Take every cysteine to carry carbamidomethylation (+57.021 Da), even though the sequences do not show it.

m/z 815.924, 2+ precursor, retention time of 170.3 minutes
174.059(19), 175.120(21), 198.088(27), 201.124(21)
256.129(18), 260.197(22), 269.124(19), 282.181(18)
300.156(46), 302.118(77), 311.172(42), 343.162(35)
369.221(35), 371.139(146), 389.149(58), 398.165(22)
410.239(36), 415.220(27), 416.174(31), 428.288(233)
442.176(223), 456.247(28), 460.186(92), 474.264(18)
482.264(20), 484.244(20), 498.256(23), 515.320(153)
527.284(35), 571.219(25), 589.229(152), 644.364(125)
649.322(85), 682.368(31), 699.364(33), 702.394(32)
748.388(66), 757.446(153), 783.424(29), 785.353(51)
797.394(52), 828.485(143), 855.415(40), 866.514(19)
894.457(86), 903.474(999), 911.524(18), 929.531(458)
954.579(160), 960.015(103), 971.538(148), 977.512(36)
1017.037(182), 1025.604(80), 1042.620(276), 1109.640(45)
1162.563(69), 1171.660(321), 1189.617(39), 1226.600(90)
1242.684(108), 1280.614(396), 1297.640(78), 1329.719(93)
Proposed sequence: (ac)-MQSAEITALESPAIK (almost certain)
Modifications: acetylation on the N-terminus | Elemental formula: C70H119N17O25S | Theoretical neutral mass: 1629.8284 Da | Explained intensity: 45% | Backbone bonds with an ion: 12 of 14 | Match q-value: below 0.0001
What each peak is:
b1: 174.059
int SPA: 256.129
y2: 260.197
int PAI: 282.181
b2: 302.118
b3-H2O: 371.139
b3: 389.149
int AEIT: 415.220
y4: 428.288
b4-H2O: 442.176
b4: 460.186
y5: 515.320
b5-H2O: 571.219
b5: 589.229
y6: 644.364
y7: 757.446
b7-H2O: 785.353
y8: 828.485
y9-H2O: 911.524
y9: 929.531
y10: 1042.620
y11: 1171.660
y13: 1329.719

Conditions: Species listed for the study: Homo sapiens and Toxoplasma gondii RH. Sample conditions: strain: RH AP2XII-1 mAID / AP2XI-2 mAID; material: infected human foreskin fibroblast cells; genotype: AP2XII-1 and AP2XI-2 conditional double knockdown (auxin-inducible degron); treatment: indole-3-acetic acid (AP2 depletion); time: 48 h; medium: DMEM with 10% fetal bovine serum. The proteins had been digested by trypsin. The spectra were recorded on Q Exactive HF.